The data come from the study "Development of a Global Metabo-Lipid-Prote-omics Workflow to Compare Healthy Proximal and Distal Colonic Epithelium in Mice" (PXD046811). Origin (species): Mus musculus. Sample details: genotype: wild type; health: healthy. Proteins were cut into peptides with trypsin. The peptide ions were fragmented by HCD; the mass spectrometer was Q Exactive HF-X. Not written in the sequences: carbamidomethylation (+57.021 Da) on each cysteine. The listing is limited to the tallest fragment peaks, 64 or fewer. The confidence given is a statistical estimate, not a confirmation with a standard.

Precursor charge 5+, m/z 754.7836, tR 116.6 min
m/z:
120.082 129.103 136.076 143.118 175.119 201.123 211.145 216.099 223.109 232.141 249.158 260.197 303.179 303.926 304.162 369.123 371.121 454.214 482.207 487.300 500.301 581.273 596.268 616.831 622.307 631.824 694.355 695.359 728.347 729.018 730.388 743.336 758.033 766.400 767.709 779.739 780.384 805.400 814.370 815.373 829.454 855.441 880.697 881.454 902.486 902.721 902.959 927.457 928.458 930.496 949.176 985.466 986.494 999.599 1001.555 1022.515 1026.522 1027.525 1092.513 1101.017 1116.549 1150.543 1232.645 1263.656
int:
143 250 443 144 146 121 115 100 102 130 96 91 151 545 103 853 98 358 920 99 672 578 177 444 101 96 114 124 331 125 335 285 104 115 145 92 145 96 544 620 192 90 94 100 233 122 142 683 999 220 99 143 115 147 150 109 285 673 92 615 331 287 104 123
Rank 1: KMKPEFESAAEVLHGDAESSGVLAAVDATVNEALAGR
Estimated probability: 0.90
PTMs: none
Monoisotopic mass: 3768.8629 Da
Error: +5.0 ppm
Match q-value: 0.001
Protein match: Protein disulfide-isomerase A5 (Pdia5, Q921X9)
Location: 308-344
Species: Mus musculus
Observed mass: 3768.882 Da
Annotated peaks: 120.08: immonium F, 175.12: y1, 232.14: y2, 303.18: y3, 487.30: y5, 730.39: y7, 829.45: y8, 930.50: y9, 985.47: b18²⁺, 1001.56: y10, 1092.51: b21-NH3²⁺, 1101.02: b21²⁺, 1116.55: y11, 1150.54: b22²⁺